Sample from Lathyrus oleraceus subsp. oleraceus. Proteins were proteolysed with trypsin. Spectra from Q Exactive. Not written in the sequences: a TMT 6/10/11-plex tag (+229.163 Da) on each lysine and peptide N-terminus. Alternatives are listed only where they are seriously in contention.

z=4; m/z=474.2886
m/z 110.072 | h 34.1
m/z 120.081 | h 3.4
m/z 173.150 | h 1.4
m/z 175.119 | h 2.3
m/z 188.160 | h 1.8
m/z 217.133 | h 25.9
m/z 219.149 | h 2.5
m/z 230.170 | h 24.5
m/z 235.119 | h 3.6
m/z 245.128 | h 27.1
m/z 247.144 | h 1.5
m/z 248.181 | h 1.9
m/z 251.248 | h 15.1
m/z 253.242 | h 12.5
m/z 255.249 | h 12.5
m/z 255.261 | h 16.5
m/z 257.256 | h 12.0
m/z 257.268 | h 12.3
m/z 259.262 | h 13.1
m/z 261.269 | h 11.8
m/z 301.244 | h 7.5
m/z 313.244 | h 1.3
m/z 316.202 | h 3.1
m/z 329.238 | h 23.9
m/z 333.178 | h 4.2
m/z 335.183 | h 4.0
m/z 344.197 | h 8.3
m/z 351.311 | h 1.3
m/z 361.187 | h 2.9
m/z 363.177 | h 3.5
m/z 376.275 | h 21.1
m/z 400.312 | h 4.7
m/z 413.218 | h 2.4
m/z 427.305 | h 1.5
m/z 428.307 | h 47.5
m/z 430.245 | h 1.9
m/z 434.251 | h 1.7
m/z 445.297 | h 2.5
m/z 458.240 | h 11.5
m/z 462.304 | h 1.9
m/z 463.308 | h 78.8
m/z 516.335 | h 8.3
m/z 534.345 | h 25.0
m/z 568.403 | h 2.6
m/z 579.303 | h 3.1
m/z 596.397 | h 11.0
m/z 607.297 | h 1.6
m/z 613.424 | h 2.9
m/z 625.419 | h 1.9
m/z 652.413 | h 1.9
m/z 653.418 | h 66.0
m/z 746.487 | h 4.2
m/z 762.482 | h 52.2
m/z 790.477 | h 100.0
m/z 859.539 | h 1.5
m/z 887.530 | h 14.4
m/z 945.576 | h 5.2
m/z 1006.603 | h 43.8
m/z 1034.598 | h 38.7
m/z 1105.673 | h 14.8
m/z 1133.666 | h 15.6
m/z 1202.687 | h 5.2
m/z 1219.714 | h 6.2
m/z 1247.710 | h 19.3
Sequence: VVPAGHPFVNIASK (firm, 99%)
Elemental formula: C83[13C]8H146N20[15N]2O21
Theoretical neutral mass: 1893.1242 Da
Share of listed intensity explained: 83%
Specificity: one end was not made by the enzyme
Residues whose order the peaks leave open: P3-A4
Explained peaks:
m/z 110.072 | h 34.1 | ion imm. H
m/z 120.081 | h 3.4 | ion imm. F
m/z 173.150 | h 1.4 | ion n/a
m/z 175.119 | h 2.3 | ion n/a
m/z 188.160 | h 1.8 | ion n/a
m/z 217.133 | h 25.9 | ion PF-CO internal
m/z 219.149 | h 2.5 | ion FV-CO internal
m/z 230.170 | h 24.5 | ion tag ion
m/z 235.119 | h 3.6 | ion HP internal
m/z 245.128 | h 27.1 | ion PF internal
m/z 247.144 | h 1.5 | ion FV internal
m/z 248.181 | h 1.9 | ion n/a
m/z 251.248 | h 15.1 | ion n/a
m/z 253.242 | h 12.5 | ion n/a
m/z 255.249 | h 12.5 | ion n/a
m/z 255.261 | h 16.5 | ion n/a
m/z 257.256 | h 12.0 | ion n/a
m/z 257.268 | h 12.3 | ion n/a
m/z 259.262 | h 13.1 | ion n/a
m/z 261.269 | h 11.8 | ion n/a
m/z 301.244 | h 7.5 | ion a1
m/z 313.244 | h 1.3 | ion n/a
m/z 316.202 | h 3.1 | ion n/a
m/z 329.238 | h 23.9 | ion b1
m/z 333.178 | h 4.2 | ion n/a
m/z 335.183 | h 4.0 | ion n/a
m/z 344.197 | h 8.3 | ion PFV internal
m/z 351.311 | h 1.3 | ion n/a
m/z 361.187 | h 2.9 | ion FVN internal
m/z 363.177 | h 3.5 | ion PAGH internal
m/z 376.275 | h 21.1 | ion y1
m/z 400.312 | h 4.7 | ion a2
m/z 413.218 | h 2.4 | ion n/a
m/z 427.305 | h 1.5 | ion n/a
m/z 428.307 | h 47.5 | ion b2
m/z 430.245 | h 1.9 | ion n/a
m/z 434.251 | h 1.7 | ion n/a
m/z 445.297 | h 2.5 | ion y2-H2O
m/z 458.240 | h 11.5 | ion PFVN internal
m/z 462.304 | h 1.9 | ion n/a
m/z 463.308 | h 78.8 | ion y2
m/z 516.335 | h 8.3 | ion y3-H2O
m/z 534.345 | h 25.0 | ion y3
m/z 568.403 | h 2.6 | ion a4
m/z 579.303 | h 3.1 | ion n/a
m/z 596.397 | h 11.0 | ion b4
m/z 607.297 | h 1.6 | ion PAGHPF internal
m/z 613.424 | h 2.9 | ion n/a
m/z 625.419 | h 1.9 | ion a5
m/z 652.413 | h 1.9 | ion n/a
m/z 653.418 | h 66.0 | ion b5
m/z 746.487 | h 4.2 | ion n/a
m/z 762.482 | h 52.2 | ion a6
m/z 790.477 | h 100.0 | ion b6
m/z 859.539 | h 1.5 | ion a7
m/z 887.530 | h 14.4 | ion b7
m/z 945.576 | h 5.2 | ion n/a
m/z 1006.603 | h 43.8 | ion a8
m/z 1034.598 | h 38.7 | ion b8
m/z 1105.673 | h 14.8 | ion a9
m/z 1133.666 | h 15.6 | ion b9
m/z 1202.687 | h 5.2 | ion n/a
m/z 1219.714 | h 6.2 | ion a10
m/z 1247.710 | h 19.3 | ion b10